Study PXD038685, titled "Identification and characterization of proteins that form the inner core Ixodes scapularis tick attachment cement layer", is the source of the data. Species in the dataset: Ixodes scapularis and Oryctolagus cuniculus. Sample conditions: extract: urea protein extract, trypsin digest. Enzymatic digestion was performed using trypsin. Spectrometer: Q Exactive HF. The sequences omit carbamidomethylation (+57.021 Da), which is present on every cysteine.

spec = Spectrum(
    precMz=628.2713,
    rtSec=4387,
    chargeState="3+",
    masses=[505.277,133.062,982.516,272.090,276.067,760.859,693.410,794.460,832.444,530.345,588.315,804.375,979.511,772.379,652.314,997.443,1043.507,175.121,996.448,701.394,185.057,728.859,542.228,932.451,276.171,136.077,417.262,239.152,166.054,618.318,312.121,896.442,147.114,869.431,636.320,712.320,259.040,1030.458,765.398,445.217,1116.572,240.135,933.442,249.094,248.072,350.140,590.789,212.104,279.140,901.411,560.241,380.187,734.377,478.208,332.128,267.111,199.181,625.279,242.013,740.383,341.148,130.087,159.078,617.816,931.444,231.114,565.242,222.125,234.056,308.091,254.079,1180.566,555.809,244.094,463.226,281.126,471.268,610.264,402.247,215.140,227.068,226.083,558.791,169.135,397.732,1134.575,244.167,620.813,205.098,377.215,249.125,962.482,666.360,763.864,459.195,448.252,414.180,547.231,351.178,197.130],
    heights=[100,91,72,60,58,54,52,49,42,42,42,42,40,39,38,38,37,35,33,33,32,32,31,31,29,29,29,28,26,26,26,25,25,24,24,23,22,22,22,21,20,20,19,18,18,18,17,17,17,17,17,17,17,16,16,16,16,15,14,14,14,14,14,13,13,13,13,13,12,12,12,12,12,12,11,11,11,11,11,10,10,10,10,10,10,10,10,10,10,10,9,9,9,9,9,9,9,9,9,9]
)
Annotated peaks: 505.28 y5; 276.07 b2; 760.86 y13^2; 832.44 y8-64; 588.32 y6-64; 804.38 y14^2; 979.51 y9-64; 772.38 y14-64^2; 652.31 y6; 1043.51 y9; 175.12 y1; 728.86 y13-64^2; 276.17 y2; 896.44 y8; 765.40 y7; 1116.57 y10-64; 248.07 a2; 590.79 y10^2; 478.21 PNEH internal; 625.28 PNEHF internal; 341.15 PNE internal; 1180.57 y10; 558.79 y10-64^2; 377.22 y3; 448.25 y4; 414.18 EHF internal
Candidate: DCSPNEHFMIM[Oxidation]GATTR 99%
PTMs: oxidation on M11
Formula: C76H119N23O27S3
Theoretical neutral mass: 1881.7808 Da
Mass error: +6.0 ppm
Backbone bonds with an ion: 12 of 15
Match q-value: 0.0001
Neutral mass: 1881.792 Da
Order not shown by the fragments: D1-C2, P4-E6